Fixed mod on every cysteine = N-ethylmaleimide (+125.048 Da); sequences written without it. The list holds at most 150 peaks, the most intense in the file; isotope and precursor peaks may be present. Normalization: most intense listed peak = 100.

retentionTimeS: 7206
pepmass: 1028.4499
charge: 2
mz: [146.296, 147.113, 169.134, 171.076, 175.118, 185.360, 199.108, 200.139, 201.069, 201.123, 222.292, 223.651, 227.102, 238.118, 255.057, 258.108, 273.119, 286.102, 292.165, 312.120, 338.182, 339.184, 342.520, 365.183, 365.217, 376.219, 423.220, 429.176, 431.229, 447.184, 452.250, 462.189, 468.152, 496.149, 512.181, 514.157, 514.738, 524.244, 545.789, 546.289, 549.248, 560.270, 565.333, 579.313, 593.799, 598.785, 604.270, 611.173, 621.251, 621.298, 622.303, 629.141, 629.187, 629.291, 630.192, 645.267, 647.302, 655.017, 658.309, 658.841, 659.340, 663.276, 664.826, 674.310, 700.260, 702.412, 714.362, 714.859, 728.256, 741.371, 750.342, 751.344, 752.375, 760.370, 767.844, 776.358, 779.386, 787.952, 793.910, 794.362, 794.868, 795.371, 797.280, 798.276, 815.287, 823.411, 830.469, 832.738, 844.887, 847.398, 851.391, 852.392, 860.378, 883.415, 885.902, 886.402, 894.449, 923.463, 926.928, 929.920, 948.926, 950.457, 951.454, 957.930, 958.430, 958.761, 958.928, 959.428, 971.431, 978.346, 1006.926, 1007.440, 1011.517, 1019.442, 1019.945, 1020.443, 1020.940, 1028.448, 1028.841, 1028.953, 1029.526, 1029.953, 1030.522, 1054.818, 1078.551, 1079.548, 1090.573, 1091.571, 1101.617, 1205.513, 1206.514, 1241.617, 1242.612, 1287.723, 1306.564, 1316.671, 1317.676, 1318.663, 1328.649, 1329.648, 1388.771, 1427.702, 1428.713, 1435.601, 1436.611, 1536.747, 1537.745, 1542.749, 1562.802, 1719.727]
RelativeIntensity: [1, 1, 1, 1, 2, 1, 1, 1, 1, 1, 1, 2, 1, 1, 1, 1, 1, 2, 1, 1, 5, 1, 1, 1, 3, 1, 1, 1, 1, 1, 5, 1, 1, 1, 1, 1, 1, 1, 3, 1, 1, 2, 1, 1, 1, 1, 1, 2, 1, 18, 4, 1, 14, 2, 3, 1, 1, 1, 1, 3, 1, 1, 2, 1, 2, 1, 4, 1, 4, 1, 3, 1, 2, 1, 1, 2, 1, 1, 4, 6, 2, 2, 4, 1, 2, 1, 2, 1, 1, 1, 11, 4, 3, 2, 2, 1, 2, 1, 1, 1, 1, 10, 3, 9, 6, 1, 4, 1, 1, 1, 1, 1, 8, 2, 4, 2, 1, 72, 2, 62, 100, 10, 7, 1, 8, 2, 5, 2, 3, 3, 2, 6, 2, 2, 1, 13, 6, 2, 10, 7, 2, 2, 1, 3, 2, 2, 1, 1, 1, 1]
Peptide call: [Delta:H(2)C(2)]-DGSCDVSYKVTEPGEYR
How sure: 85%
Mods: an acetaldehyde adduct on the N-terminus | Monoisotopic mass: 2054.8891 Da | Precursor mass error: -1.9 ppm | Explained intensity: 56% | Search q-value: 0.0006 | Measured neutral mass: 2054.885 Da | Residues whose order the peaks leave open: G2-S3, G14-E15
Peak labels: 175.118 -> y1, 338.182 -> y2, 524.244 -> y4, 621.298 -> y5, 750.342 -> y6, 851.391 -> y7, 950.457 -> y8, 1078.551 -> y9, 1241.617 -> y10, 1328.649 -> y11, 664.826 -> y11^2, 1427.702 -> y12, 714.362 -> y12^2, 1542.749 -> y13, 885.902 -> y14^2, 957.930 -> y16^2, 286.102 -> b3, 514.157 -> b4, 629.187 -> b5, 728.256 -> b6, 815.287 -> b7, 978.346 -> b8, 1205.513 -> b10, 1306.564 -> b11, 1435.601 -> b12, 604.270 -> y5-NH3, 948.926 -> y16-H2O^2, 496.149 -> b4-H2O, 611.173 -> b5-H2O, 797.280 -> b7-H2O, 645.267 -> b11-NH3^2, 171.076 -> a2, 258.108 -> a3, 700.260 -> a6, 1019.442 -> precursor-H2O^2, 1019.945 -> precursor-NH3^2, 1028.448 -> precursor^2, 199.108 -> int(EP-CO), 201.123 -> int(VT), 227.102 -> int(EP), 292.165 -> int(YK), 447.184 -> int(PGEY), 339.184 -> y2 isotope, 622.303 -> y5 isotope, 630.192 -> b5 isotope, 714.859 -> y12^2 isotope, 751.344 -> y6 isotope, 798.276 -> b7-H2O isotope, 852.392 -> y7 isotope, 886.402 -> y14^2 isotope, 951.454 -> y8 isotope, 958.430 -> y16^2 isotope, 958.928 -> y16^2 2nd isotope, 959.428 -> y16^2 3rd isotope, 1020.443 -> precursor-NH3^2 isotope, 1020.940 -> precursor-NH3^2 2nd isotope, 1028.953 -> precursor^2 isotope, 1079.548 -> y9 isotope, 1206.514 -> b10 isotope, 1242.612 -> y10 isotope, 1329.648 -> y11 isotope, 1428.713 -> y12 isotope, 1436.611 -> b12 isotope

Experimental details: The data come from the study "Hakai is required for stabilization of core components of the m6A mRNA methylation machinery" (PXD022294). Sample from Drosophila melanogaster. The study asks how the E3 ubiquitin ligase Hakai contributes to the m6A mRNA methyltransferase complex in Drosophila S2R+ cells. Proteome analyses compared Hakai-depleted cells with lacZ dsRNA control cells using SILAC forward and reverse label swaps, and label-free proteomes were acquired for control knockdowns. Cleaved with trypsin. The mass spectrometer used was Q Exactive Plus, with HCD as the fragmentation method.